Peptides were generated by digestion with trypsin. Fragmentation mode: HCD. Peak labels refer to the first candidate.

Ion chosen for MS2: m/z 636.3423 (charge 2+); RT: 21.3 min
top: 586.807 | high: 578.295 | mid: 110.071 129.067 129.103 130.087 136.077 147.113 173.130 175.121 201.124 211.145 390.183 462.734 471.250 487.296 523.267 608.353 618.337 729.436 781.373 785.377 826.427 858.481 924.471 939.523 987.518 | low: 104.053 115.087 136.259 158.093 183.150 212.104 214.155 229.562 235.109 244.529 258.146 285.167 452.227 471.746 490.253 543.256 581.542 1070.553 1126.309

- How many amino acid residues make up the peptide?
  Length: 11 residues.

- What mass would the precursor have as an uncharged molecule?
  It is 1270.670 Da, since (m/z − 1.00728) × 2 gives that value.

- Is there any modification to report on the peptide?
  Negative.

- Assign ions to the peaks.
  487.296 y4 | 729.436 y6 +LE | 858.481 y7 +E | 987.518 y8 +E | 129.067 b2 +AG | 285.167 b3 +R | 543.256 b5 +EE | 785.377 b7 +LE | 471.250 b8^2 +R | 924.471 b8-NH3 | 462.734 b8-NH3^2

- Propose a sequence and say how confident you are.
  AGREELERVNV
Certainty: 99%

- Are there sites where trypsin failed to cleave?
  Missed after R3 and R8; count 2.

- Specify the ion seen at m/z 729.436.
  m/z 729.436 is y6: the last 6 residues (LERVNV), charge 1+.

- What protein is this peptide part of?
  Cytochrome b-c1 complex subunit 8, mitochondrial (QCR8, P08525), residues 84 to 94.